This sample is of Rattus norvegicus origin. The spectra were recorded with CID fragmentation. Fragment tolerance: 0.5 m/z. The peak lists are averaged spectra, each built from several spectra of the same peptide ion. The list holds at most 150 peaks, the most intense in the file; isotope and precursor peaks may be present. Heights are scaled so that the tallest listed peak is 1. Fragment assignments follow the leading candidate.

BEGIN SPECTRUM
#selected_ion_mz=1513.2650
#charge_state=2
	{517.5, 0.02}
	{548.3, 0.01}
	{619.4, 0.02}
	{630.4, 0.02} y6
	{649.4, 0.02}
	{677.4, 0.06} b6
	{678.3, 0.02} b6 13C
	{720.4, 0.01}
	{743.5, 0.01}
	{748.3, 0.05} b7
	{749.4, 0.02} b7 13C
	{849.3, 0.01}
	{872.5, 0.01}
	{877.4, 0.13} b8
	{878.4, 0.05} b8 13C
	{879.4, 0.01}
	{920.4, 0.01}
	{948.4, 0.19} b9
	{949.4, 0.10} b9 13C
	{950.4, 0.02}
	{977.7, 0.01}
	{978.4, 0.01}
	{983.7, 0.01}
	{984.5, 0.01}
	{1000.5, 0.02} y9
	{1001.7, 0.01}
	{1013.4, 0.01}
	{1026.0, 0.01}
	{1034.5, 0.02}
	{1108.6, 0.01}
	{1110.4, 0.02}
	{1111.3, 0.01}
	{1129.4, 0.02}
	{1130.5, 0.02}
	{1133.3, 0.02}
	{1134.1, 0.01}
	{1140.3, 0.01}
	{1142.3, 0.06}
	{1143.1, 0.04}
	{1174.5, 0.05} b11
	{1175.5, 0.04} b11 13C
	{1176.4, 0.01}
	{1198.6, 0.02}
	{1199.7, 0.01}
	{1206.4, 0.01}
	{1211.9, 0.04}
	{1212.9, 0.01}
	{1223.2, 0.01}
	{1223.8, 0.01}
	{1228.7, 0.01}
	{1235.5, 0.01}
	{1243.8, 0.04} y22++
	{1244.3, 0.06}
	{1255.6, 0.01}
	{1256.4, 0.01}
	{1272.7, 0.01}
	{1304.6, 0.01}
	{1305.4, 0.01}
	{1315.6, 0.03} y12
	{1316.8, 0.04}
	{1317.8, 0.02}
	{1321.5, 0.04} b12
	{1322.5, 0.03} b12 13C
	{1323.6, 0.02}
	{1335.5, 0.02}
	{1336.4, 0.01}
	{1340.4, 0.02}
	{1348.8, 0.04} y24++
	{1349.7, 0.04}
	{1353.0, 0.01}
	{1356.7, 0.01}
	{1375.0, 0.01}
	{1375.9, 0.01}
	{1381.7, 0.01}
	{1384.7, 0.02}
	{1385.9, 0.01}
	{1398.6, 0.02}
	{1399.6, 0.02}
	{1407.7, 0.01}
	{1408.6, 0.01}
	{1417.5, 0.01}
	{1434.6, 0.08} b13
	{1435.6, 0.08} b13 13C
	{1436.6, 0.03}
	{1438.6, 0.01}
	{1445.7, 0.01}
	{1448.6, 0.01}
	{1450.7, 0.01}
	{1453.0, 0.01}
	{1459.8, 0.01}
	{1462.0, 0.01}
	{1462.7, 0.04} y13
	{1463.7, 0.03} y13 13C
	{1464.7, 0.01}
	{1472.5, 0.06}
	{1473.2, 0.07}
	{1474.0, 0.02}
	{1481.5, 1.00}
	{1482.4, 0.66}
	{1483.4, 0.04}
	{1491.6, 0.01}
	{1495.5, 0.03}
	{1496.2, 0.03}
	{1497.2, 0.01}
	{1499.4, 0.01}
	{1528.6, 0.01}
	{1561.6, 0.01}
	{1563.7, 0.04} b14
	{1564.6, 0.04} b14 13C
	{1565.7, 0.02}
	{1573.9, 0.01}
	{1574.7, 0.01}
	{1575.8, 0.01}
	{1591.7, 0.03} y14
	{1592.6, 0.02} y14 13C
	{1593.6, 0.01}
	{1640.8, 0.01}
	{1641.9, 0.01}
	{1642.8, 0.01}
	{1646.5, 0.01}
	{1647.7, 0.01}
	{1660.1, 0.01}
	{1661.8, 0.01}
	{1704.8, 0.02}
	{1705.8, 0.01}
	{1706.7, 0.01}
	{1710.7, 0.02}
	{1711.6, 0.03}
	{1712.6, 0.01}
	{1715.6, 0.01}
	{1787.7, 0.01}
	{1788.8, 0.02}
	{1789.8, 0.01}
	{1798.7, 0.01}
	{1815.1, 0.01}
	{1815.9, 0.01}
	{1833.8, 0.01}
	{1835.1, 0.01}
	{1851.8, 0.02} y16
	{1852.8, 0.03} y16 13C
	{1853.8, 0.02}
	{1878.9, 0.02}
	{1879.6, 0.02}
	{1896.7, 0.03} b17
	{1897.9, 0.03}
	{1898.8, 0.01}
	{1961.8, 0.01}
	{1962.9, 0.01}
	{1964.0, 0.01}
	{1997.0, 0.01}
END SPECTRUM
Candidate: Q[Gln->pyro-Glu]FAPIHAEAPEFIEM[Oxidation]SVEQEILVTGIK - 99%
Modifications: cyclisation to pyroglutamate on Q1 and oxidation on M15; Molecular formula: C138H213N31O43S; Matched intensity: 28%; Backbone bonds with an ion: 14 of 26; Species: Rattus norvegicus